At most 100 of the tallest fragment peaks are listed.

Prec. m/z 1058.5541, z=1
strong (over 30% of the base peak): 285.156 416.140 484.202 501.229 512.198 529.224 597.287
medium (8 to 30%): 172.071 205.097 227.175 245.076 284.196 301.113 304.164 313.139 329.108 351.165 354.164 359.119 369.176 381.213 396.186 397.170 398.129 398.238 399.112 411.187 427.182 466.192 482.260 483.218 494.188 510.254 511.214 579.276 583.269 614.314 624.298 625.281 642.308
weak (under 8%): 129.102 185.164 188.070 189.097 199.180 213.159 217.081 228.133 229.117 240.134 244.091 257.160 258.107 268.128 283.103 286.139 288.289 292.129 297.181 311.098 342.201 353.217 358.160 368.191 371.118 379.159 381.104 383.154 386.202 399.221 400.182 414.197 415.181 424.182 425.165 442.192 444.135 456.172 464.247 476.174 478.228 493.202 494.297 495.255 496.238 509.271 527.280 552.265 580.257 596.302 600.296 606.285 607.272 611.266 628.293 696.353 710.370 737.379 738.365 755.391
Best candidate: DENGLIIVW, 0.99
Modified residues: none | Molecular formula: C49H75N11O15 | Calculated mass: 1057.5444 Da | Precursor mass error: +2.3 ppm | Bond coverage: 7 of 8 | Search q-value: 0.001 | Organism: Homo sapiens
Peak identities: y(1) at 205.097, a(2) at 217.081, b(2) at 245.076, internal ENG-H2O at 283.103, internal GLI at 284.196, internal NGL at 285.156, internal ENG at 301.113, y(2) at 304.164, b(3) at 359.119, b(4)-H2O at 398.129, internal NGLI at 398.238, b(4)-NH3 at 399.112, internal ENGL at 414.197, b(4) at 416.140, a(5) at 501.229, b(5)-H2O at 511.214, b(5)-NH3 at 512.198, b(5) at 529.224, a(6) at 614.314, b(6)-H2O at 624.298, b(6)-NH3 at 625.281, b(6) at 642.308, b(7)-H2O at 737.379, b(7)-NH3 at 738.365, b(7) at 755.391

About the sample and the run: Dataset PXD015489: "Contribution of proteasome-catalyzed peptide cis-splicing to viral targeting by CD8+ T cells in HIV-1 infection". Sample from Homo sapiens. Proteolytic digestion was not part of the sample preparation. Spectra from Orbitrap Fusion Lumos.